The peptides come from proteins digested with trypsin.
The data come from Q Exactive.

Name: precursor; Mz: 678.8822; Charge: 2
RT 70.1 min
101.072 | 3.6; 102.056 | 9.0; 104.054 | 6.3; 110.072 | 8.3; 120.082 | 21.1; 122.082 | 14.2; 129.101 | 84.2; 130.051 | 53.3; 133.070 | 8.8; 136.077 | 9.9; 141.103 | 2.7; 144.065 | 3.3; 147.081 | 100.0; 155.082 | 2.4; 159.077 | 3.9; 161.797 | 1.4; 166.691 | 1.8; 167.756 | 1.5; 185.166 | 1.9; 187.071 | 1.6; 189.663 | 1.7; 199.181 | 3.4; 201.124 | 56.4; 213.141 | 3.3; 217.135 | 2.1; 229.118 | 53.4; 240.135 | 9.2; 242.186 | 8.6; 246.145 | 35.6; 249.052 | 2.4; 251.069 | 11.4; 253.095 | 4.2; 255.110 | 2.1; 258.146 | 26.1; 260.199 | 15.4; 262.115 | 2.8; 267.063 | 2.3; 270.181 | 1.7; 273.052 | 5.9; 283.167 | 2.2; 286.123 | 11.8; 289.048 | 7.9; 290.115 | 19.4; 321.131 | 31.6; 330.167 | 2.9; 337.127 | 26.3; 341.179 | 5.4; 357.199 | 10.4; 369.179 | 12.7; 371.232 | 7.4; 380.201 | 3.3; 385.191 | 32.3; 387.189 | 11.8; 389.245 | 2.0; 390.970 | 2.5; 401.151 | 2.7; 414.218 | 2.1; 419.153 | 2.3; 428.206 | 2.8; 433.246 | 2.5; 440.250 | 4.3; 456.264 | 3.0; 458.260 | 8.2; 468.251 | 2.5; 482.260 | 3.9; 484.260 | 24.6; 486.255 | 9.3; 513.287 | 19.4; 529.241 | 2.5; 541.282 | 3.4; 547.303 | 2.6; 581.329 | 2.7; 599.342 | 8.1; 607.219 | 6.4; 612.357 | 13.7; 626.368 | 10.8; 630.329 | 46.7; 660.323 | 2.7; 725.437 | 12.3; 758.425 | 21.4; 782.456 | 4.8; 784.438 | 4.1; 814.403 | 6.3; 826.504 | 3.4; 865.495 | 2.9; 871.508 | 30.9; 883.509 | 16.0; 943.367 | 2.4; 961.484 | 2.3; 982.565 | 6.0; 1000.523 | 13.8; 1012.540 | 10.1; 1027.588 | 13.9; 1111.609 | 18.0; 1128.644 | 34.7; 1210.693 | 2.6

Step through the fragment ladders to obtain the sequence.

Precursor: m/z 678.8822; charge: 2+; neutral mass: 1355.750 Da.

For the y series, read from the C-terminus and start from water plus a proton (19.018):
y2 246.145: +227.127 = perhaps A + R, or L/I + N, or Q + V (order unknown)
y? 630.329: +384.184 = a gap of unknown composition
y? 758.425: +128.096 = K
y? 871.508: +113.083 = L/I
y? 1027.588: +156.080 = perhaps G + V (order unknown)
y? 1128.644: +101.056 = T
Last y ion to whole peptide (MH+): 228.11 = perhaps D + L/I, or E + V, or M + P (order unknown)

b series (read from the N-terminus; start 1.007, a proton):
b2 229.118: +228.111 = perhaps D + L/I, or E + V, or M + P (order unknown)
b3 330.167: +101.049 = T
b4 387.189: +57.022 = G
b5 486.255: +99.066 = V
b6 599.342: +113.087 = L/I
b? 1012.540: +413.198 = a gap of unknown composition
b? 1111.609: +99.069 = V
b? 1210.693: +99.084 = V
MH+ minus water minus the last b ion: 128.05 = Q

From b 1012.540, y 630.329 and the neutral mass: 285.10 = a gap of unknown composition

What the steps support is (228.111 Da)TGVLK(285.10 Da)VVQ; they leave the rest open. Mass does not tell L from I, so L stands for either.

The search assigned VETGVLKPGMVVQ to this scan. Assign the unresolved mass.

228.111 = VE (calculated 228.111)
285.10 = PGM (calculated 285.115)
Peptide mass: 1355.748 Da (calculated).

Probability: 99%
Fragment annotation: Imm-Q 101.072; Imm-E 102.056; Imm-M 104.054; y1-NH3 130.051; a2 201.124; b2 229.118; internal-TGV-H2O 240.135; y2 246.145; internal-TGV 258.146; internal-GVL 270.181; internal-PGM 286.123; b3 330.167; b4-H2O 369.179; internal-TGVL 371.232; internal-PGMV 385.191; b4 387.189; internal-KPGM 414.218; a5 458.260; b5-H2O 468.251; internal-PGMVV 484.260; b5 486.255; b11-H2O^2 547.303; b6-H2O 581.329; b6 599.342; y6 630.329; y7 758.425; y8 871.508; b10 1012.540; y10 1027.588; b11 1111.609; y11 1128.644; b12 1210.693